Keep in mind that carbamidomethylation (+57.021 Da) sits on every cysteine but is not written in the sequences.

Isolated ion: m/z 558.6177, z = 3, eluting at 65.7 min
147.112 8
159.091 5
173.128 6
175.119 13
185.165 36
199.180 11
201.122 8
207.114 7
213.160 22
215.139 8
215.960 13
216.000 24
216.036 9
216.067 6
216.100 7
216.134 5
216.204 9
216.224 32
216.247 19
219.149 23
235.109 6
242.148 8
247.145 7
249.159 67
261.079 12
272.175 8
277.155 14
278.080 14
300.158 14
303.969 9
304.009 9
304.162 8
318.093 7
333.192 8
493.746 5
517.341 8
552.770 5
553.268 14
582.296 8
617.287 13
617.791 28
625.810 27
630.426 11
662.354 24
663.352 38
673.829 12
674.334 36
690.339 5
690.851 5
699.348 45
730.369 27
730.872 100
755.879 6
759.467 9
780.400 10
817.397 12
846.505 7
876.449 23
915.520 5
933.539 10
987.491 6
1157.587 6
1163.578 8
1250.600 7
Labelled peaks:
y1 147.112
a2 249.159
b2 277.155
SDD internal 318.093
y4 517.341
y10^2+ 582.296
y11-NH3^2+ 617.287
y11^2+ 625.810
y5 630.426
y12-H2O^2+ 690.339
y12^2+ 699.348
y13^2+ 755.879
y6 759.467
y7 846.505
y8-H2O 915.520
y8 933.539
y10 1163.578
y11 1250.600
Peptide call: YLFSDDSSELTIRK (0.99)
Chemical formula: C74H116N18O26 | Calculated mass: 1672.8308 Da | Mass error: +0.3 ppm | Intensity explained: 27% | Bonds covered: 10 of 13 | Protein: Neural cell adhesion molecule 1 (NCAM1, P31836) | Species: Bos taurus

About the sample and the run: Species of origin: Bos taurus. Tissue homogenised with beads, protein extracted and digested with the PreOmics iST kit; peptides in 3% acetonitrile/0.1% formic acid analysed by label-free nanoLC-MS/MS on an M-Class UPLC coupled to a Q Exactive HF-X; MaxQuant/Andromeda search. The sample: material: hypothalamic arcuate nucleus. Proteolysis was carried out with trypsin. Tandem mass spectra were obtained by HCD.